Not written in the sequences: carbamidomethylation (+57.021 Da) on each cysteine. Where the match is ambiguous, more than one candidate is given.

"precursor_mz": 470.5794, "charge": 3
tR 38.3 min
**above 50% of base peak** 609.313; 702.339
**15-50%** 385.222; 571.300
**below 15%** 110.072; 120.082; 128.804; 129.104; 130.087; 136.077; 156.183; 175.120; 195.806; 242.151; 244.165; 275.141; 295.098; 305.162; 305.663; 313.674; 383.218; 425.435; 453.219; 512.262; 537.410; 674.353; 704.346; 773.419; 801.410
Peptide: RIDWMVPEAHR - almost certain, 99%
Modified residues: none
Elemental formula: C62H96N20O16S
From protein: Semaphorin-4F (SEMA4F, O95754)
Location: 99-109
Organism: Homo sapiens
Order taken from the database: R1-D3, A9-H10
Assignments:
110.07: imm H
175.12: y1
305.16: y5²⁺
383.22: y3
385.22: b3
512.26: y4
571.30: b4
609.31: y5
674.35: a5
702.34: b5
773.42: a6
801.41: b6

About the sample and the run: This sample is of Homo sapiens origin. Digestion was done with trypsin. The method of fragmentation was HCD.